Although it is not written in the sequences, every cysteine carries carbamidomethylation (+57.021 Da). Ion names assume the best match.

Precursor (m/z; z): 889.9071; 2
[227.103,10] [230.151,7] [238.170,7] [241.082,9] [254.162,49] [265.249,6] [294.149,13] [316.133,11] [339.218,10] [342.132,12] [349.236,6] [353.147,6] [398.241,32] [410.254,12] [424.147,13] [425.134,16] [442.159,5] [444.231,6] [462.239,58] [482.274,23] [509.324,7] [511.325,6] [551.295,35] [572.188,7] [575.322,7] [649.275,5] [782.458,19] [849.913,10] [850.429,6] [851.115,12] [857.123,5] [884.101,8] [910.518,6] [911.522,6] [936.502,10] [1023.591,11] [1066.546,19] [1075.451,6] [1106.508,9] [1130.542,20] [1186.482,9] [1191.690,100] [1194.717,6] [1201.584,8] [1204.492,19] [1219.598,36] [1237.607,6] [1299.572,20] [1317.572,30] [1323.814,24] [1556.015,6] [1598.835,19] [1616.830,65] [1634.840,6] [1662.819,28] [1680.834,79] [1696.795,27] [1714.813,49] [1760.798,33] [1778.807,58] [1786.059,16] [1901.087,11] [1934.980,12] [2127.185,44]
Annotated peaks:
y2 +M(+15.99)K: 294.149
y4 +PA: 462.239
y5 +L: 575.322
y10: 1130.542
b2 +RP: 254.162
b4 +LD: 482.274
b5 +S(+79.97): 649.275
b9: 1075.451
b10 +E: 1204.492
b11 +L: 1317.572
y2-CH4SO: 230.151
y4-CH4SO: 398.241
y4-H2O: 444.231
y5-CH4SO: 511.325
y10-CH4SO: 1066.546
b3-H2O: 349.236
b5-H3PO4: 551.295
b10-H3PO4: 1106.508
b10-H2O: 1186.482
b11-H3PO4: 1219.598
b11-H2O: 1299.572
precursor: 1778.807
internal PAM(+15.99): 316.133
What it could be:
  RPLDS(+79.97)PEAEELPAM(+15.99)K	0.99
Modifications: phosphorylation on S5 and oxidation on M14 | Formula: C72H120N19O29PS | Monoisotopic mass: 1777.7958 Da | Error: +2.2 ppm | Explained intensity: 39% | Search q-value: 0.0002 | Protein's organism: Homo sapiens | Residues whose order the peaks leave open: R1-P2, L3-D4, P6-E9, P12-A13, M14-K15

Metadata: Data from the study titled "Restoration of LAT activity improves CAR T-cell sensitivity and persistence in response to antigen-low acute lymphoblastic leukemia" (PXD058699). The material is from Homo sapiens. The peptides come from proteins digested with trypsin. Instrument used: Q Exactive HF-X. Multiply charged fragments may be listed at their singly charged m/z, since the data were charge-deconvoluted.